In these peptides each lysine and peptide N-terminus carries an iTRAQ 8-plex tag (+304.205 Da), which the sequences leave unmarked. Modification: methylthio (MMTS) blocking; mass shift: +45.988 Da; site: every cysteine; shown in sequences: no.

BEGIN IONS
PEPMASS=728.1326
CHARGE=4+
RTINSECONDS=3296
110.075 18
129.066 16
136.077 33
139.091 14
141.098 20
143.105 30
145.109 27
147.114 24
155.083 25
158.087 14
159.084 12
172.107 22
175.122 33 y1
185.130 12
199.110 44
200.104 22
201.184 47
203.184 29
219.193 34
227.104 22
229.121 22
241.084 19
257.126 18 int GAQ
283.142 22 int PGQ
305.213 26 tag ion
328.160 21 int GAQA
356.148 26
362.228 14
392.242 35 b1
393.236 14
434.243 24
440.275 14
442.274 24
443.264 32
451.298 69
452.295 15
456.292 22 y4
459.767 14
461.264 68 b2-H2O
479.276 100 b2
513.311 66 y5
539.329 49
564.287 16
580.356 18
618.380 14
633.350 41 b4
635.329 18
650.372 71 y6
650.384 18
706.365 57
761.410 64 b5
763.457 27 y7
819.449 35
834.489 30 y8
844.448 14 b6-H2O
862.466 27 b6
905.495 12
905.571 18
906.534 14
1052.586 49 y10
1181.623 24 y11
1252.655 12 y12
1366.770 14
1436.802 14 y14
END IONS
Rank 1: SSPGQTPEEGAQALAEFAALHGPALR (confident)
Modifications: only the fixed ones
Elemental formula: C120[13C]7H201N36[15N]O41
Calculated mass: 2908.4986 Da
Mass error: +0.9 ppm
Share of listed intensity explained: 43%
Protein match: Tubulin--tyrosine ligase-like protein 12 (TTLL12, Q14166)
Location: 15-40
Protein's organism: Homo sapiens

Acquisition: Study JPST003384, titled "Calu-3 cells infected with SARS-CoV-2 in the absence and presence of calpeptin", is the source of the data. Source species: Homo sapiens. Experimental condition: strain: Calu-3; material: cells. Enzyme: trypsin. MS instrument: TripleTOF 5600.